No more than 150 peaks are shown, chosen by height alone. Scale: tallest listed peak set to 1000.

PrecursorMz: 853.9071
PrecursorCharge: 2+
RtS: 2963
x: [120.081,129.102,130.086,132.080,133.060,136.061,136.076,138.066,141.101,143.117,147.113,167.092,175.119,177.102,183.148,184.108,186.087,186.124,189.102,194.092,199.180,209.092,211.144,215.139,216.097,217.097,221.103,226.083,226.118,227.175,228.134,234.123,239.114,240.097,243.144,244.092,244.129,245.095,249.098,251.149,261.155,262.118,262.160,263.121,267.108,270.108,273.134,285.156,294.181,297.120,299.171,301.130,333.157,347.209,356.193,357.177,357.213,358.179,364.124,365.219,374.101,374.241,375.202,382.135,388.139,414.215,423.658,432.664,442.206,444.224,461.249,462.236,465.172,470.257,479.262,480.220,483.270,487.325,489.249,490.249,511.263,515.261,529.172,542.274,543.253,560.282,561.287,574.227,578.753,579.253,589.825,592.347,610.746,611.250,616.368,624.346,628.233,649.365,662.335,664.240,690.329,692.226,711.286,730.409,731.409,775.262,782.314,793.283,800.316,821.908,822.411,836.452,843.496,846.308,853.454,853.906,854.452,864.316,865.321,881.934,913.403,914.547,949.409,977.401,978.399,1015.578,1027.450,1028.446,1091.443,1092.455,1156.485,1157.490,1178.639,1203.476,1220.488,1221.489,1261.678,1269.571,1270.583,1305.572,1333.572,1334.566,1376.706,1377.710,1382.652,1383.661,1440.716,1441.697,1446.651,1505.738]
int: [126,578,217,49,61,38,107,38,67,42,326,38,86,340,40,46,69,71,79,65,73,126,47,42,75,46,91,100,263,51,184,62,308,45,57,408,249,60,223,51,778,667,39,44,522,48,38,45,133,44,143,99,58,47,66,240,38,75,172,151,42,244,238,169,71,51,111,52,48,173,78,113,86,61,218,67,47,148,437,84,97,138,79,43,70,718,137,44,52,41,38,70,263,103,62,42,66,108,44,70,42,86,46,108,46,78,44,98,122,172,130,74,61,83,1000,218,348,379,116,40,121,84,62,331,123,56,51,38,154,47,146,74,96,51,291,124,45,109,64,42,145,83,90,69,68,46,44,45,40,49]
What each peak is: 129.102 -> y1-H2O, 130.086 -> y1-NH3, 136.076 -> immonium Y, 147.113 -> y1, 199.180 -> internal-LI-CO, 216.097 -> internal-NE-CO, 226.083 -> internal-NE-H2O, 227.175 -> internal-LI, 228.134 -> internal-IN, 239.114 -> a2, 243.144 -> y2-H2O, 244.092 -> internal-NE, 244.129 -> y2-NH3, 245.095 -> internal-NE iso1, 249.098 -> b2-H2O, 261.155 -> y2, 262.160 -> y2 iso1, 267.108 -> b2, 299.171 -> internal-AIN, 357.177 -> internal-INE, 357.213 -> y3-NH3, 358.179 -> internal-INE iso1, 364.124 -> b3-H2O, 374.241 -> y3, 382.135 -> b3, 423.658 -> b7-H2O(2+), 432.664 -> b7(2+), 465.172 -> b4-CH4SO, 470.257 -> internal-INEL, 487.325 -> y4, 529.172 -> b4, 589.825 -> y10(2+), 610.746 -> b10(2+), 611.250 -> b10(2+) iso1, 616.368 -> y5, 628.233 -> b5-CH4SO, 664.240 -> a5, 692.226 -> b5, 730.409 -> y6, 731.409 -> y6 iso1, 775.262 -> b6-H2O, 793.283 -> b6, 800.316 -> b7-CH4SO, 821.908 -> precursor-CH4SO(2+), 822.411 -> precursor-CH4SO(2+) iso1, 843.496 -> y7, 846.308 -> b7-H2O, 853.906 -> precursor(2+), 864.316 -> b7, 865.321 -> b7 iso1, 913.403 -> b8-CH4SO, 949.409 -> a8, 977.401 -> b8, 978.399 -> b8 iso1, 1015.578 -> y9, 1027.450 -> b9-CH4SO, 1028.446 -> b9-CH4SO iso1, 1091.443 -> b9, 1092.455 -> b9 iso1, 1156.485 -> b10-CH4SO, 1157.490 -> b10-CH4SO iso1, 1178.639 -> y10, 1220.488 -> b10, 1221.489 -> b10 iso1, 1261.678 -> y11-CH4SO, 1269.571 -> b11-CH4SO, 1270.583 -> b11-CH4SO iso1, 1305.572 -> a11, 1333.572 -> b11, 1334.566 -> b11 iso1, 1376.706 -> y12-CH4SO, 1377.710 -> y12-CH4SO iso1, 1382.652 -> b12-CH4SO, 1383.661 -> b12-CH4SO iso1, 1440.716 -> y12, 1446.651 -> b12, 1505.738 -> y13-CH4SO
Best candidate: HEDM(+15.99)YTAINELINK
Estimated confidence: secure, 99%
PTMs: oxidation on M4; Molecular formula: C73H115N19O26S; Mass error: +0.9 ppm; Intensity explained: 56%; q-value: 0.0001; Source protein: Ribosome-associated factor Y (yfiA, P0AD51); Observed mass: 1705.800 Da; Order not shown by the fragments: H1-E2

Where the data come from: Sample from Escherichia coli. Cleavage enzyme: trypsin. Peptides were fragmented with HCD and the spectra were recorded on Q Exactive.